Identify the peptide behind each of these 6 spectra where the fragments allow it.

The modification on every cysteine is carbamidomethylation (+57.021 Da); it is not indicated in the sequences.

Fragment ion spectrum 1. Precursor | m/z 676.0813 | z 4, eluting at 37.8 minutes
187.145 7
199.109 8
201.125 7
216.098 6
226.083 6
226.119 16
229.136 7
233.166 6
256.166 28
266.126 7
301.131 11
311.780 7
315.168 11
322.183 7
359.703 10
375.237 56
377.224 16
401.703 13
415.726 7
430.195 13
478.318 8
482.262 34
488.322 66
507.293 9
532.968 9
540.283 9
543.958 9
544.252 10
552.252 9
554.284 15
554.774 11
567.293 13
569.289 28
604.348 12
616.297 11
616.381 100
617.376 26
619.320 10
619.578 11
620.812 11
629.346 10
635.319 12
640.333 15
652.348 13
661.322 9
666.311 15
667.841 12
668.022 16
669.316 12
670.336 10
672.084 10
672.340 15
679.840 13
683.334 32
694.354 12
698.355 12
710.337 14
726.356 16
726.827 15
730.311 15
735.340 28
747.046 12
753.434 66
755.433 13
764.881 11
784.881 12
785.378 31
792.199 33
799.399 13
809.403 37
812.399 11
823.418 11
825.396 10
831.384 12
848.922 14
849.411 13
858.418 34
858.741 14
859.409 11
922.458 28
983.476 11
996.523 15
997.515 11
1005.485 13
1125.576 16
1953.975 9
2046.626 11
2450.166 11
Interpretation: KADKDYHFKVDNDENEHQLSLR
Confidence: 0.99
Precursor error: +2.5 ppm
Intensity explained: 40%
Species: Homo sapiens
Assigned peaks: 315.17 is b3+; 375.24 is y3+; 377.22 is y6++; 430.20 is ADKD internal; 488.32 is y4+; 540.28 is b5-H2O+; 544.25 is KDYH internal; 554.28 is y9-H2O++; 554.77 is y9-NH3++; 567.29 is b9++; 616.38 is y5+; 620.81 is y10++; 669.32 is y11-NH3++; 726.83 is y12-NH3++; 735.34 is y12++; 753.43 is y6+; 784.88 is y13++; 848.92 is y14++; 858.42 is b7+; 922.46 is y15++; 996.52 is y8+; 1005.49 is b8+; 1125.58 is y9+

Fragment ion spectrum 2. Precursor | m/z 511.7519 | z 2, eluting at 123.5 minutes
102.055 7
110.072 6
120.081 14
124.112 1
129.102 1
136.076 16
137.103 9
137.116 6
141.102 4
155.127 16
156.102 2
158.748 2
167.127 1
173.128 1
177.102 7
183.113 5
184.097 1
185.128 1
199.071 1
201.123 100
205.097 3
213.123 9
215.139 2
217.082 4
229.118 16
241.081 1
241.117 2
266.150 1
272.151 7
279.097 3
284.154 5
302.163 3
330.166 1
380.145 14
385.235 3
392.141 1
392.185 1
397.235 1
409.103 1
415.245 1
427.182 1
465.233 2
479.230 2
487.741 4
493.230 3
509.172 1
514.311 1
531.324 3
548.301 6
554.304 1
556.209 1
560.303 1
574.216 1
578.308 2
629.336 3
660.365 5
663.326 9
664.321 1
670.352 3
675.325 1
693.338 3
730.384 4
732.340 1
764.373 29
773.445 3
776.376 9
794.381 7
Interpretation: EVMDYLPR
Confidence: 0.50
Assigned peaks: 102.06 is a1+; 136.08 is imm Y; 201.12 is a2+; 229.12 is b2+; 266.15 is y4-NH3++; 776.38 is y6-H2O+; 794.38 is y6+

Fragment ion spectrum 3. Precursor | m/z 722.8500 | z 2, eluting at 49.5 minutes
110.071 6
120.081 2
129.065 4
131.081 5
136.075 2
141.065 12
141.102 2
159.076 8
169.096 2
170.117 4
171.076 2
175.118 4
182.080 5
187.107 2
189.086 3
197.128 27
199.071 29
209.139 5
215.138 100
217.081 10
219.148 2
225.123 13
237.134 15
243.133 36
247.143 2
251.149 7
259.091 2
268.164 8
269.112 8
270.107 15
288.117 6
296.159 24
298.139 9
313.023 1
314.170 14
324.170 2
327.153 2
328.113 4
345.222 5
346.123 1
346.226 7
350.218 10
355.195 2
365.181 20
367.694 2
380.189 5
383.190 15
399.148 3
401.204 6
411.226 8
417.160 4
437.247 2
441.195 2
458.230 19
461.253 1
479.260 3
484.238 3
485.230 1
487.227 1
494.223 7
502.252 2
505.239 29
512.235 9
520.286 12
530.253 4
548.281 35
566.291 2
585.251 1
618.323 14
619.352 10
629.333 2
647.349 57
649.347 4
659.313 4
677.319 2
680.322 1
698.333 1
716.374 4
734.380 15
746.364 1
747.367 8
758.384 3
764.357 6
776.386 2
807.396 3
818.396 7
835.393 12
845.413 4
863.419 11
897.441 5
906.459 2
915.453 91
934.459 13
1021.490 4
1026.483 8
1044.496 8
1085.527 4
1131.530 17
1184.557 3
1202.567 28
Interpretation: EIASEPAELHVSY
Confidence: 0.99
Precursor error: -1.9 ppm
Intensity explained: 77%
Species: Homo sapiens
Assigned peaks: 110.07 is imm H; 131.08 is AS-CO internal; 136.08 is imm Y; 141.07 is AS-H2O internal; 141.10 is PA-CO internal; 159.08 is AS internal; 169.10 is PA internal; 182.08 is y1+; 187.11 is VS internal; 189.09 is SE-CO internal; 199.07 is SE-H2O internal; 209.14 is HV-CO internal; 215.14 is a2+; 217.08 is SE internal; 225.12 is b2-H2O+; 237.13 is HV internal; 243.13 is b2+; 251.15 is LH internal; 269.11 is y2+; 270.11 is ASE-H2O internal; 288.12 is ASE internal; 296.16 is b3-H2O+; 298.14 is EPA internal; 314.17 is b3+; 350.22 is LHV internal; 365.18 is y6-H2O++; 380.19 is ELH internal; 383.19 is b4-H2O+; 401.20 is b4+; 411.23 is PAEL internal; 437.25 is LHVS internal; 458.23 is y8++; 479.26 is ELHV internal; 487.23 is y4-H2O+; 505.24 is y4+; 512.24 is b5-H2O+; 548.28 is PAELH internal; 618.32 is y5+; 647.35 is PAELHV internal; 680.32 is b7-H2O+; 698.33 is b7+; 747.37 is y6+; 818.40 is y7+; 897.44 is y8-H2O+; 915.45 is y8+; 1026.48 is y9-H2O+; 1044.50 is y9+; 1131.53 is y10+; 1184.56 is y11-H2O+; 1202.57 is y11+

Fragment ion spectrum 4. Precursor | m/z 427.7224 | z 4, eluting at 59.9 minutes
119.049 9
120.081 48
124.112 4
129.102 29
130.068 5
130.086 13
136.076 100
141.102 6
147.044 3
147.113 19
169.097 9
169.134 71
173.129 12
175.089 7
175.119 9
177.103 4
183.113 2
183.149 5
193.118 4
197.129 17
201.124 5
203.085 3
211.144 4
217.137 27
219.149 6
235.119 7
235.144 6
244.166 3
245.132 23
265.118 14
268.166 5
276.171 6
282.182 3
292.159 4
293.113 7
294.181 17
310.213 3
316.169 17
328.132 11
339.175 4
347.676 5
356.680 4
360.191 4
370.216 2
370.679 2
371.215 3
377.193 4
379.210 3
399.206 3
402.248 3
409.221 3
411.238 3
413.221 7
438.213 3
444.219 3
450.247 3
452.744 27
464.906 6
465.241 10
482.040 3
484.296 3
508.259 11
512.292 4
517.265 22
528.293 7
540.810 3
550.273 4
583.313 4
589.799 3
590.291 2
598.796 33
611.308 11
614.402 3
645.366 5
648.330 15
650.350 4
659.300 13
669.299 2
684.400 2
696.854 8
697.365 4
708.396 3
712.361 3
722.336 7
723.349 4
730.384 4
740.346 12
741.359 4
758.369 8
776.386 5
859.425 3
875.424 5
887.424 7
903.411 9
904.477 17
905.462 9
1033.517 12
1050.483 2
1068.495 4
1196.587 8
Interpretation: LMAPVYEGYRPHFK
Confidence: 0.99
Precursor error: +0.1 ppm
Intensity explained: 69%
Species: Homo sapiens
Assigned peaks: 120.08 is imm F; 129.10 is y1-H2O+; 130.09 is y1-NH3+; 136.08 is imm Y; 141.10 is AP-CO internal; 147.11 is y1+; 169.10 is AP internal; 169.13 is PV-CO internal; 175.09 is MA-CO internal; 197.13 is PV internal; 203.09 is MA internal; 217.14 is a2+; 235.12 is PH internal; 245.13 is b2+; 265.12 is YE-CO internal; 268.17 is APV internal; 276.17 is y2-H2O+; 293.11 is YE internal; 294.18 is y2+; 316.17 is b3+; 360.19 is PVY internal; 377.19 is GYR internal; 399.21 is MAPV internal; 413.22 is b4+; 452.74 is y7++; 464.91 is y11+++; 465.24 is y11+++ isotope; 484.30 is a5+; 508.26 is y8-H2O++; 512.29 is b5+; 517.27 is y8++; 528.29 is y4+; 598.80 is y9++; 648.33 is y10++; 684.40 is y5+; 696.85 is y11++; 904.48 is y7+; 1033.52 is y8+; 1196.59 is y9+

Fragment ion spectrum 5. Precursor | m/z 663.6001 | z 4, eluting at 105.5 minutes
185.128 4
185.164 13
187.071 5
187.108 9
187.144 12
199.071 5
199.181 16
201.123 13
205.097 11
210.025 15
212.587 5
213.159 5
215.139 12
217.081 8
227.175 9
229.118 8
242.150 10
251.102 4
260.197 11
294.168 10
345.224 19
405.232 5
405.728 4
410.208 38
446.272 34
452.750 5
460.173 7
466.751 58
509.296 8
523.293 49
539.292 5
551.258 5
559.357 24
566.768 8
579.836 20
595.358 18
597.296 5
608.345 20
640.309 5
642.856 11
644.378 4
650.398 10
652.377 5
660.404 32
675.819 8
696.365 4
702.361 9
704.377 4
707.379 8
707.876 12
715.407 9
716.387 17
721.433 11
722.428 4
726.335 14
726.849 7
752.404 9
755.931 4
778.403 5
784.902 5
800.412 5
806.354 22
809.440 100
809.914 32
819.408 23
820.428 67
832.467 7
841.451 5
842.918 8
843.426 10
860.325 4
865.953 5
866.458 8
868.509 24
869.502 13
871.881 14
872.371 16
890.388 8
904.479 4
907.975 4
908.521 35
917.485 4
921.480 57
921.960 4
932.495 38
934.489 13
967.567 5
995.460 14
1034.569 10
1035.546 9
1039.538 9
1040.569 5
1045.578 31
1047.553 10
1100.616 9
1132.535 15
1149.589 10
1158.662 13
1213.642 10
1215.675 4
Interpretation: HRPALEDLLLGSEAN(+0.98)LTCTLTGLR
Confidence: 0.99
Precursor error: -1.3 ppm
Intensity explained: 53%
Assigned peaks: 185.13 is AL internal; 187.07 is AN(+0.98) internal; 187.11 is b3-H2O++; 187.14 is LT-CO internal; 199.07 is SE-H2O internal; 199.18 is LL-CO internal; 201.12 is DL-CO internal; 215.14 is LT internal; 217.08 is SE internal; 227.18 is LL internal; 229.12 is DL internal; 294.17 is b2+; 345.22 is y3+; 410.21 is b7++; 446.27 is y4+; 466.75 is b8++; 523.29 is b9++; 559.36 is y5+; 579.84 is b10++; 608.35 is b11++; 642.86 is b12-H2O++; 660.40 is y6+; 704.38 is b6+; 707.38 is b13-H2O++; 707.88 is b13-NH3++; 716.39 is b13++; 800.41 is b15-H2O++; 819.41 is b7+; 820.43 is y7+; 865.95 is b16++; 866.46 is b16++ isotope; 907.98 is b17-NH3++; 921.48 is y8+; 932.50 is b8+; 1034.57 is y9+; 1045.58 is b9+; 1149.59 is y10+; 1158.66 is b10+; 1215.68 is b11+

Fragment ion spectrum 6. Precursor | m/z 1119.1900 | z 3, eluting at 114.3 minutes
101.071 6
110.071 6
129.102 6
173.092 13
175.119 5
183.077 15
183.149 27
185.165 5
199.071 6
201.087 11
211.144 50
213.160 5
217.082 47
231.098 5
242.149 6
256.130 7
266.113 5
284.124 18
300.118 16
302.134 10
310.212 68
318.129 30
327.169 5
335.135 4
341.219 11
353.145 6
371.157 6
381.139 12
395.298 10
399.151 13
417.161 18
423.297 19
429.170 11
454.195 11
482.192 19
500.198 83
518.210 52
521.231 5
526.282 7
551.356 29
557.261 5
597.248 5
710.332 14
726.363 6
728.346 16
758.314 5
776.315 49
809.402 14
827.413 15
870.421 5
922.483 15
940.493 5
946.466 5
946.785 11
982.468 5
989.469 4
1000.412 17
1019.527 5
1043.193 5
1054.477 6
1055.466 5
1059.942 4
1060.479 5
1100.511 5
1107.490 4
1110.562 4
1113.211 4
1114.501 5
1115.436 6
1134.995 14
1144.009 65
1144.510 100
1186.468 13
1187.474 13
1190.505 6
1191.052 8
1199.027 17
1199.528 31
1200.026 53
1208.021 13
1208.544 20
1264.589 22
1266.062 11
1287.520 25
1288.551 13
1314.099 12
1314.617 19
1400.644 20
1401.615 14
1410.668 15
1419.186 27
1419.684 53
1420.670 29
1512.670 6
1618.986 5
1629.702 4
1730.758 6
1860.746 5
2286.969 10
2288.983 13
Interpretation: EATDTPIVIQPASATETTQLTADSHPSYHTDG picked at isotope +1
Confidence: 0.90
Intensity explained: 77%
Species: Homo sapiens
Assigned peaks: 101.07 is imm Q; 110.07 is imm H; 173.09 is a2+; 183.08 is b2-H2O+; 183.15 is PI-CO internal; 185.17 is IV-CO internal; 199.07 is TD-H2O internal; 201.09 is b2+; 211.14 is PI internal; 213.16 is IV internal; 217.08 is TD internal; 231.10 is TE internal; 242.15 is IQ internal; 256.13 is PAS internal; 284.12 is b3-H2O+; 300.12 is TDT-H2O internal; 302.13 is b3+; 310.21 is PIV internal; 318.13 is TDT internal; 341.22 is VIQ internal; 399.15 is b4-H2O+; 417.16 is b4+; 423.30 is PIVI internal; 429.17 is y4+; 500.20 is b5-H2O+; 518.21 is b5+; 551.36 is PIVIQ internal; 597.25 is b6-H2O+; 710.33 is b7-H2O+; 728.35 is b7+; 758.31 is y7-H2O+; 776.32 is y7+; 809.40 is b8-H2O+; 827.41 is b8+; 922.48 is b9-H2O+; 940.49 is b9+; 1000.41 is y9+; 1115.44 is y10+; 1135.00 is y22-H2O++; 1144.01 is y22++; 1144.51 is y22++ isotope; 1186.47 is y11+; 1187.47 is y11+ isotope; 1199.03 is y23-H2O++; 1199.53 is y23-NH3++; 1200.03 is y23-NH3++ isotope; 1208.02 is y23++; 1264.59 is y24++; 1287.52 is y12+; 1314.10 is y25++; 1410.67 is y27-NH3++; 1419.19 is y27++; 1419.68 is y27++ isotope; 1629.70 is y15+; 1730.76 is y16+; 2286.97 is y22+

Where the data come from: The biological source of the sample is Homo sapiens. How were the ions fragmented? By HCD.